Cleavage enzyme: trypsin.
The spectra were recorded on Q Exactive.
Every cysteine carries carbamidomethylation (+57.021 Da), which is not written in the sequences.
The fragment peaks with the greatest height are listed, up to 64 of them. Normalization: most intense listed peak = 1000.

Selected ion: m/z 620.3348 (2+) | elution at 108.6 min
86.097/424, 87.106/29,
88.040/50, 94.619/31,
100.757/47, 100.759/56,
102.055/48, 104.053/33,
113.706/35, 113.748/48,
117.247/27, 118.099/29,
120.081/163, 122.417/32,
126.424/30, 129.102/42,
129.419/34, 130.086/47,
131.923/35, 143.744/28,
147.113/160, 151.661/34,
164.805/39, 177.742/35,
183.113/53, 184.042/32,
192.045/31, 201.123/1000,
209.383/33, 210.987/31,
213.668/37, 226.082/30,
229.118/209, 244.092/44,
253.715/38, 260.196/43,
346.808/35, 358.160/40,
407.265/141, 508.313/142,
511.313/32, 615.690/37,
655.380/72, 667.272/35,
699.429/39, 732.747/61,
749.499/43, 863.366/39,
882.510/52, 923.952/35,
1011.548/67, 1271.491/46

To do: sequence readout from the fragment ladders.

The precursor at m/z 620.3348 with charge 2+ has a neutral mass of 1238.655 Da.

y-ion series, C-terminus onward, starting at 19.018 (water plus a proton):
y1 147.113: +128.095 = K
y2 260.196: +113.083 = L/I
y3 407.265: +147.069 = F
y4 508.313: +101.048 = T
y5 655.380: +147.067 = F
y7 882.510: +227.130 = a gap that fits A + R, or L/I + N, or Q + V (order open)
y8 1011.548: +129.038 = E
From the last y ion to the whole peptide (MH+): 228.11 = a gap that fits D + L/I, or E + V (order open)

Starting from a proton (1.007), the b series reads from the N-terminus:
b2 229.118: +228.111 = a gap that fits D + L/I, or E + V, or M + P (order open)
b3 358.160: +129.042 = E

The steps fix [gap 228.111]E[gap 227.130]FTFLK, where a mass stands for residues that they leave open. I and L are not distinguished.

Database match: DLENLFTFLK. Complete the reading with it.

228.111: DL, 228.111 by calculation
227.130: NL, 227.127 by calculation
Whole peptide: calculated 1238.655 Da, measured 1238.655.

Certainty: confident
Labelled peaks: {"a2": 201.123, "imm L/I": 86.097, "b2": 229.118, "imm F": 120.081, "y1": 147.113, "y4": 508.313, "y3": 407.265, "y5": 655.380, "y8": 1011.548, "y7": 882.510, "a1": 88.040, "imm E": 102.055, "y1-NH3": 130.086, "int(EN)": 244.092, "y2": 260.196, "y1-H2O": 129.102, "b3": 358.160, "int(EN-H2O)": 226.082}